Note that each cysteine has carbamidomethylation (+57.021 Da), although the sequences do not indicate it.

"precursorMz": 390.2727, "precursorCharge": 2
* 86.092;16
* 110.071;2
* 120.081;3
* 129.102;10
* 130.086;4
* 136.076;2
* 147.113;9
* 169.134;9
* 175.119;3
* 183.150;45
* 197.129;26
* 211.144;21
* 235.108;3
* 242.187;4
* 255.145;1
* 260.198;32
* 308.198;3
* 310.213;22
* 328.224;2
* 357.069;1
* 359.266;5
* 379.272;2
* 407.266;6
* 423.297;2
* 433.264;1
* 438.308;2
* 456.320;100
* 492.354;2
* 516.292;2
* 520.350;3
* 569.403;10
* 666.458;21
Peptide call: IPIPVLK
Chance of being right: 0.99
Next best: none found
Mods: none | Molecular formula: C39H70N8O8 | Monoisotopic mass: 778.5317 Da | Error: -1.0 ppm | Cleavages seen: 6 of 6 | Source protein: Electron transfer flavoprotein-ubiquinone oxidoreductase (g.41832, A0A1B6F0H2) | Position in protein: 153-159 | Order not fixed by the main ion series: none
Ions assigned: y1-H2O at 129.102; y1-NH3 at 130.086; y1 at 147.113; internal-PV-CO at 169.134; a2 at 183.150; internal-PV at 197.129; b2 at 211.144; y2-H2O at 242.187; y2 at 260.198; internal-PIP at 308.198; internal-IPV at 310.213; y3 at 359.266; internal-PIPV at 407.266; internal-IPVL at 423.297; y4-H2O at 438.308; y4 at 456.320; a5 at 492.354; b5 at 520.350; y5 at 569.403; y6 at 666.458

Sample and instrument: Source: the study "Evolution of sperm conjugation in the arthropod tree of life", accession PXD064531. The sample: organism: Cuerna striata; material: spermatostyles (pooled from several males); extract: SDS-PAGE gel slice, in-gel tryptic digest; fraction: gel slice 3. Enzyme used for proteolysis: trypsin. The instrument used was Orbitrap Fusion Lumos.